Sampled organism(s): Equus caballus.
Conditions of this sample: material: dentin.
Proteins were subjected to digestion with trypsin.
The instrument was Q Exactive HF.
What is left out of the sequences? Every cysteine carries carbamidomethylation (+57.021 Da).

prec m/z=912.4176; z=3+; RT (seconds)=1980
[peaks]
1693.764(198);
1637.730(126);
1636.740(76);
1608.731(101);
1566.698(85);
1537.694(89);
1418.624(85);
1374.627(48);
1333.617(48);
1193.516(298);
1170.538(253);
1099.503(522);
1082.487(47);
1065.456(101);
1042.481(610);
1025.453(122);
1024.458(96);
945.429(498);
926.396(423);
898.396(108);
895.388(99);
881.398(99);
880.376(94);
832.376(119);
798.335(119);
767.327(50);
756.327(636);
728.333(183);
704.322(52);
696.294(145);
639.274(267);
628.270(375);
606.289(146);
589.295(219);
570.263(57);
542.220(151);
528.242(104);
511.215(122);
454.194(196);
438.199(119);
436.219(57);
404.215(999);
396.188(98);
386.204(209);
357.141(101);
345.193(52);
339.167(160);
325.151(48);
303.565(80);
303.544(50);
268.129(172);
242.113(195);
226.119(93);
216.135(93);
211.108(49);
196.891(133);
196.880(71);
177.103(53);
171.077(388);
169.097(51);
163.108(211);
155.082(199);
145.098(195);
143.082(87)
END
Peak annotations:
1042.481 y11
1099.503 y12
1170.538 y13
1374.627 y15
242.113 b3
570.263 b6
756.327 b8
926.396 b10
1193.516 b13
1418.624 b16
1636.740 b18
1693.764 b19
1024.458 b23++
1025.453 y11-NH3
895.388 b20-NH3++
728.333 a8
898.396 a10
1608.731 a18
226.119 int(GPA)
268.129 int(P(ox)GP)
325.151 int(GPP(ox)G)
339.167 int(P(ox)GPA)
357.141 int(AP(ox)GD)
396.188 int(P(ox)GPAG)
436.219 int(PP(ox)GPA)
438.199 int(P(ox)GPP(ox)G)
542.220 int(P(ox)GADGQ)
628.270 int(P(ox)GDRGE)
1637.730 b18 M+1
Candidate: GAP(ox)GDRGEP(ox)GPP(ox)GPAGFAGP(ox)P(ox)GADGQP(ox)GAK
How sure: 35%
Also possible: something else (confidence 65%)
Precursor neutral mass: 2734.231 Da